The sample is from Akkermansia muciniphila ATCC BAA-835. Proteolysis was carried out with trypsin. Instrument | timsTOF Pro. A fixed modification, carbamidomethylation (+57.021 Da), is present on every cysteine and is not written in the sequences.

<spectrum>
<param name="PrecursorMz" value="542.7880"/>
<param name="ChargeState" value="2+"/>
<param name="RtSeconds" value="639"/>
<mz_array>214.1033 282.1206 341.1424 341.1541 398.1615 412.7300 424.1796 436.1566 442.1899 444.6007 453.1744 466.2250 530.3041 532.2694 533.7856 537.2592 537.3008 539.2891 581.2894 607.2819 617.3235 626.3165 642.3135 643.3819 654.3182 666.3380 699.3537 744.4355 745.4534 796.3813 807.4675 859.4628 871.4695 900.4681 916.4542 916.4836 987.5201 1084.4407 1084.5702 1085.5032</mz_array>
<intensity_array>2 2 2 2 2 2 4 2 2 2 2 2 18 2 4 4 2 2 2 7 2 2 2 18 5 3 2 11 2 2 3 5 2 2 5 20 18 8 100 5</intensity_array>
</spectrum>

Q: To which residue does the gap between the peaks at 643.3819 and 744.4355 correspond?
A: Difference 101.0536, in line with threonine (T) (residue mass 101.0477).

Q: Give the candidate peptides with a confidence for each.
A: PAGDTLAVANR - 0.99

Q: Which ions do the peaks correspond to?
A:
1084.57 precursor
916.48 y9
643.38 y6
987.52 y10
530.30 y5
744.44 y7
859.46 y8
424.18 b5-H2O
533.79 precursor-H2O++
626.32 b7
341.14 b4
442.19 b5